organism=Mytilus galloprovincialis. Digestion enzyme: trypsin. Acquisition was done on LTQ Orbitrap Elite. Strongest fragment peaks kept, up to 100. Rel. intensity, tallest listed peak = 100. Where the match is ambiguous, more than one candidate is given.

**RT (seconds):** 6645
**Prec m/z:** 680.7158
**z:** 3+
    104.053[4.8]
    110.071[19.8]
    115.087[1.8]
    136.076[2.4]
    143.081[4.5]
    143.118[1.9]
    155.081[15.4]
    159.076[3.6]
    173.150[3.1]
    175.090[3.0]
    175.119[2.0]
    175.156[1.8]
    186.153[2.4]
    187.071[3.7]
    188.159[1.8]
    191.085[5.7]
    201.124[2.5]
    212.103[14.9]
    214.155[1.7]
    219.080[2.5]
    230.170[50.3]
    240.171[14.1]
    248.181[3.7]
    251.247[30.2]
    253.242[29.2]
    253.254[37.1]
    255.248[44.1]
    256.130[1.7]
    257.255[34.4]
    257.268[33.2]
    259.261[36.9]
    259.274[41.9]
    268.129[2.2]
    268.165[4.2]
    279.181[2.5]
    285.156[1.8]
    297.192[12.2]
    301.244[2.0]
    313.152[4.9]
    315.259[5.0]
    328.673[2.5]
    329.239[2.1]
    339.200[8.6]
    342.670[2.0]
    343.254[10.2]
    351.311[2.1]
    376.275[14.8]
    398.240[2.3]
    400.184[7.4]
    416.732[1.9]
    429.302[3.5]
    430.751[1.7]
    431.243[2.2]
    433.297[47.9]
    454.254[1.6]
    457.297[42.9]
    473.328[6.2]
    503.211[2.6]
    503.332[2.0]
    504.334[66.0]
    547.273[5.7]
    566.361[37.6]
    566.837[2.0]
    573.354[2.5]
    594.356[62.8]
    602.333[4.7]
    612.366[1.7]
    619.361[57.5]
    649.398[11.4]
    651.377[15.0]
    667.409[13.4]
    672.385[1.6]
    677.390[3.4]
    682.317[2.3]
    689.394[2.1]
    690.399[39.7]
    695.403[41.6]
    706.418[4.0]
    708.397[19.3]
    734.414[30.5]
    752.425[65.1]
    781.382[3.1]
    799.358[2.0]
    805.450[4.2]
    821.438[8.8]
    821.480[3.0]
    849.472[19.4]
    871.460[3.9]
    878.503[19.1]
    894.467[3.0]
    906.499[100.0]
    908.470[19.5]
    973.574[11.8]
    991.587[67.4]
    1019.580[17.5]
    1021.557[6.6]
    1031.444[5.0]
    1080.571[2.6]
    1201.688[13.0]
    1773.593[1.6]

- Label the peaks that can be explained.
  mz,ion
104.05,M immonium
110.07,H immonium
155.08,internal GP
159.08,internal TG
187.07,internal AN(deam)
191.09,internal SM-CO
201.12,internal LS
212.10,internal GPG
219.08,internal SM
230.17,intact tag
256.13,internal TGP
268.17,internal PGI
313.15,internal TGPG
315.26,a1
339.20,b4-H2O^2+
343.25,b1
376.28,y1
416.73,b6-NH3^2+
429.30,a2
433.30,y2
457.30,b2
504.33,y3
566.36,a3
566.84,b9^2+
594.36,b3
602.33,y4-NH3
619.36,y4
667.41,a4
677.39,b4-H2O
690.40,y5
695.40,b4
734.41,b5-H2O
752.43,b5
821.44,y6
821.48,a6
849.47,b6
878.50,a7
906.50,b7
908.47,y7
991.59,a8
1019.58,b8
1021.56,y8
1201.69,b10-H2O

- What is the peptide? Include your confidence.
  (tmt)-LNHTGPGILSMAN(deam)AGK(tmt) 0.99

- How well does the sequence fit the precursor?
  Computed m/z 680.7153, giving +0.8 ppm error.

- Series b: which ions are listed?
  b1, b2, b3, b4, b5, b6, b7, b8 and b9.